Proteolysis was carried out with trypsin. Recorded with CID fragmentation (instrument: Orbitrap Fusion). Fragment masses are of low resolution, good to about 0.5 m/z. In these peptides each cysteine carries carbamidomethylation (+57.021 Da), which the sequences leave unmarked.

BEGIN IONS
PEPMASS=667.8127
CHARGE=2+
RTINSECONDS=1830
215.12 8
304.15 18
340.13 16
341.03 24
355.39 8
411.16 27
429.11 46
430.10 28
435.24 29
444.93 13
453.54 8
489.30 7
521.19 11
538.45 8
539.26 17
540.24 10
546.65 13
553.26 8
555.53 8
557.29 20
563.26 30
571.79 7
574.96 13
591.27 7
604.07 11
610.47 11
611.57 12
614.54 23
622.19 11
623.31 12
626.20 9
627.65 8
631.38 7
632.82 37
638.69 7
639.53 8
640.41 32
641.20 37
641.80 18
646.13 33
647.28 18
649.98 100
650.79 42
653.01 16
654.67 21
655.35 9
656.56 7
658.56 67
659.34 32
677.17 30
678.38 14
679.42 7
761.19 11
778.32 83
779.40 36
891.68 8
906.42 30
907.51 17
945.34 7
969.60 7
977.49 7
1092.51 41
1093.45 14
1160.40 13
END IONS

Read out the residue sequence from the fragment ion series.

Precursor at m/z 667.8127 and 2+, hence neutral mass 1333.611 Da.

We read the y series from the C-terminus, starting from water plus a proton (19.018):
y2 304.15: +285.13 = a gap that could be E + R, or V + W
y3 435.24: +131.09 = M
y4 563.26: +128.02 = K/Q
y5 677.17: +113.91 = N
y6 778.32: +101.15 = T
y7 906.42: +128.10 = K/Q
y8 977.49: +71.07 = A
y9 1092.51: +115.02 = D
Final y -> MH+: 242.11 = a gap that could be E + L/I, or K/Q + N

We read the b series from the N-terminus, starting from a proton (1.007):
b ion 429.11: +428.10 = a stretch that the mass alone does not identify
b ion 557.29: +128.18 = K/Q
b ion 1160.40: +603.11 = a stretch that the mass alone does not identify
Remainder from the last b ion to MH+ minus water: 156.21 = R

Joining the ladders at b 1160.40 and y 304.15: 128.92 = E

From these steps alone: {242.11}DA(K/Q)TN(K/Q)MER.

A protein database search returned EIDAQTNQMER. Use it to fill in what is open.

242.11 Da is EI, whose residues add up to 242.127.
Peptide mass: 1333.593 Da (calculated).

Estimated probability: 99%
Fragment assignments: y2 304.15, y3 435.24, y4 563.26, y5 677.17, y6 778.32, y7 906.42, y8 977.49, y8^2 489.30, y9 1092.51, y9^2 546.65, b4 429.11, b5 557.29, b10 1160.40, b3-H2O 340.13, b4-H2O 411.16, b5-H2O 539.26, a2 215.12, prec-H2O^2 658.56, y6 M+1 779.40, y7 M+1 907.51, y9 M+1 1093.45